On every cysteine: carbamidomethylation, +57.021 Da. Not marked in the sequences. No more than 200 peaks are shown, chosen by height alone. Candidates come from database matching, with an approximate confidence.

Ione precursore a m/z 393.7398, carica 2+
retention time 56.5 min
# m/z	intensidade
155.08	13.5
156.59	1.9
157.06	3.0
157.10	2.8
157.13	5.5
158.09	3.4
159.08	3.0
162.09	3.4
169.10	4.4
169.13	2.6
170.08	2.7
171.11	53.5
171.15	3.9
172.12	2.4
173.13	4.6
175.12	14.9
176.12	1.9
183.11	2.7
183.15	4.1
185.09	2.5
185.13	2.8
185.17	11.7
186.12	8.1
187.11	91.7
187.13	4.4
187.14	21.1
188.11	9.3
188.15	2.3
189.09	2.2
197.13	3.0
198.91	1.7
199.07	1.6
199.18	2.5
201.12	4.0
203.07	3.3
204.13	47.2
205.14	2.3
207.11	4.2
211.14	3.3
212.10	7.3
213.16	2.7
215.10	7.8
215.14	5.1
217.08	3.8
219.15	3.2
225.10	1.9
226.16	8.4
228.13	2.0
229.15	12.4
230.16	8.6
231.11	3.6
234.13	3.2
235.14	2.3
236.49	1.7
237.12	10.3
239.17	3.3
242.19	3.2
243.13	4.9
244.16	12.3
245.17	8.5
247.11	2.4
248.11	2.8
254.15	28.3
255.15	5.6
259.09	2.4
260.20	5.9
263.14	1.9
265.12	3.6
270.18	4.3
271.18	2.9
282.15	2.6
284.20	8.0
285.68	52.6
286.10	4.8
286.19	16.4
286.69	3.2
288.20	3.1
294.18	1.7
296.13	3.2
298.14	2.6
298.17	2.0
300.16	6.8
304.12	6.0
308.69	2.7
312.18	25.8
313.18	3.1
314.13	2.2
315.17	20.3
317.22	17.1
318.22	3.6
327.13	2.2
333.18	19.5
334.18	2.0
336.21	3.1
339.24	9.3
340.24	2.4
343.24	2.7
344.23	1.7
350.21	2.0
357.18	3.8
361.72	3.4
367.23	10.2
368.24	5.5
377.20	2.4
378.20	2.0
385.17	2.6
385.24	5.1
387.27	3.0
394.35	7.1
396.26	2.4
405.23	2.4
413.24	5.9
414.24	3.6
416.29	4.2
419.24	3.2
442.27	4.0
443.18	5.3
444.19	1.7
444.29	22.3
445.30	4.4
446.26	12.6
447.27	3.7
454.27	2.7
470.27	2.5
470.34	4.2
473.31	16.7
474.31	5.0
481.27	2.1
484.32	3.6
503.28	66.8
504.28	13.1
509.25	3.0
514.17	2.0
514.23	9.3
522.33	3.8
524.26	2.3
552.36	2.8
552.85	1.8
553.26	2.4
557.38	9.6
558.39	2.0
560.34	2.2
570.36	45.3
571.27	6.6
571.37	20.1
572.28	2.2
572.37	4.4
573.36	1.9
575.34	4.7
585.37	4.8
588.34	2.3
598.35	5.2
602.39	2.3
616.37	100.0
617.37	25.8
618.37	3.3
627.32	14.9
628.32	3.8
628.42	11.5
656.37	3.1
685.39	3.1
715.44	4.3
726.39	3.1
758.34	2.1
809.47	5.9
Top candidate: AVLGLEGK (confidence 0.99)
Share of listed intensity explained: 41% | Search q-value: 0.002 | Species: Aquifex aeolicus | Termini: one end was not made by the enzyme | Order taken from the database: G7-K8
Fragment matches:
* 171.11 = b2
* 172.12 = b2 isotope
* 185.17 = int VL-CO
* 186.12 = y2-H2O
* 187.11 = y2-NH3
* 188.11 = y2-NH3 isotope
* 204.13 = y2
* 205.14 = y2 isotope
* 213.16 = int VL
* 215.14 = int LE-CO
* 243.13 = int LE
* 270.18 = int VLG
* 282.15 = int GLE-H2O
* 284.20 = b3
* 300.16 = int GLE
* 308.69 = y6(2+)
* 315.17 = y3-H2O
* 333.18 = y3
* 334.18 = y3 isotope
* 357.18 = int GLEG
* 413.24 = int LGLE
* 446.26 = y4
* 447.27 = y4 isotope
* 503.28 = y5
* 504.28 = y5 isotope
* 598.35 = y6-H2O
* 616.37 = y6
* 617.37 = y6 isotope
* 618.37 = y6 2nd isotope
* 715.44 = y7

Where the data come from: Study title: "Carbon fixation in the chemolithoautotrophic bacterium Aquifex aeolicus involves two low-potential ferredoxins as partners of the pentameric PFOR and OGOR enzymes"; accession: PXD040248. The sample originates from Aquifex aeolicus. Sample details: strain: VF5; material: cells; medium: SME mineral medium with thiosulfate under H2/CO2; time: late exponential phase; extract: total protein extract (5% SDS), S-Trap digestion. Digestion protease: trypsin. Fragment spectra were generated by HCD and measured on Q Exactive.